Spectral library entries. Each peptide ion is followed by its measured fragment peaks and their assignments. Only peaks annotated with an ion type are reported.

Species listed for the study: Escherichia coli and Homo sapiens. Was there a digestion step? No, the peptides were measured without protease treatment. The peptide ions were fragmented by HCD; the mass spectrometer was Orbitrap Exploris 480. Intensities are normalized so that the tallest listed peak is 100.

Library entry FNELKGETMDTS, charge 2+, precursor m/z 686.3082
120.081 100 Imm-F
189.087 40 y2-H2O
207.098 48 y2
234.124 9 a2
242.186 6 internal LK
244.093 9 internal NE
245.092 20 b2-NH3
247.075 8 internal MD
262.119 48 b2
288.118 5 internal GET
304.114 19 y3-H2O
348.122 14 internal TMD
357.176 6 internal NEL
374.134 10 b3-NH3
391.161 43 b3
487.217 7 b4-NH3
504.246 12 b4
689.360 5 b6
801.375 5 b7-NH3
818.405 16 b7
850.356 6 y8-H2O
868.370 14 y8
901.441 9 b8-H2O
902.431 12 b8-NH3
919.453 21 b8
963.443 5 y9-H2O
981.455 11 y9
1032.480 6 b9-H2O
1033.469 5 b9-NH3
1050.491 11 b9
1147.504 5 b10-H2O
1148.494 8 b10-NH3
1165.520 37 b10
1224.540 5 y11
Conf.: 99%

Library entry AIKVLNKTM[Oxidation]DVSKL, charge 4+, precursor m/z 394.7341
132.102 49 y1
157.134 100 a2
185.129 26 b2
215.139 10 y4-NH3^2+
242.185 20 y2-H2O
260.197 16 y2
347.230 25 y3
405.214 11 y7^2+
412.293 22 b4
464.603 19 y12^3+
482.282 10 b13^3+
526.273 18 y9^2+
561.329 9 y5
582.818 28 y10^2+
632.347 28 y11^2+
809.412 14 y7
Conf.: 99%